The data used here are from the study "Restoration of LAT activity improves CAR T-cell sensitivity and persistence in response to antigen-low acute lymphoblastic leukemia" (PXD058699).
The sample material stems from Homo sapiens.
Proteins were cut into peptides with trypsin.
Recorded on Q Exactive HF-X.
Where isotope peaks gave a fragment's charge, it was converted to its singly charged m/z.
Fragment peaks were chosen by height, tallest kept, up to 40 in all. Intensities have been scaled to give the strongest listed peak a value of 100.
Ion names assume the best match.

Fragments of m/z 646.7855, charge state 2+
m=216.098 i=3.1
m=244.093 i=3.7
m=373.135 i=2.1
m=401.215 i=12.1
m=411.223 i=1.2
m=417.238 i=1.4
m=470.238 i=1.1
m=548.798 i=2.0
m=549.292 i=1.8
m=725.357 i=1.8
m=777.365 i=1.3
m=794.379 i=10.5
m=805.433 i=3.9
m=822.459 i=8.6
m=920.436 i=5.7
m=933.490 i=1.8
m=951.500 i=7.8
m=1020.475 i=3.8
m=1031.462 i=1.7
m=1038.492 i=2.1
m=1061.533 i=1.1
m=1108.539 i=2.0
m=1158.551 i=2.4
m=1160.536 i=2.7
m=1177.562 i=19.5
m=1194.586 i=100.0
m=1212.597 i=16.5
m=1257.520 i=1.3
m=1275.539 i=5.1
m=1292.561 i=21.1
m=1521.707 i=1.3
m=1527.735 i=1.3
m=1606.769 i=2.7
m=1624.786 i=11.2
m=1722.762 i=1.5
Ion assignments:
| m/z | ion |
|---|---|
| 401.215 | y3 +PER |
| 920.436 | y7 |
| 244.093 | b2 +NE |
| 373.135 | b3 +E |
| 725.357 | b6 +PVR |
| 470.238 | y4-98 |
| 822.459 | y7-98 |
| 951.500 | y8-98 |
| 1031.462 | y8-18 |
| 794.379 | b7-98 |
| 1020.475 | b9-98 |
| 216.098 | a2 |
| 1292.561 | parent |
Sequence: NEEPVRS[+79.9663]PER
Reliability: 99%
Modifications: phosphorylation on S7
Formula: C49H82N17O22P
Mass error: +0.5 ppm
Intensity explained: 31%
Source protein: SWI/SNF complex subunit SMARCC1 (SMARCC1, Q92922)
Precursor neutral mass: 1291.556 Da
Order not fixed by the main ion series: N1-E2, P4-R6, P8-R10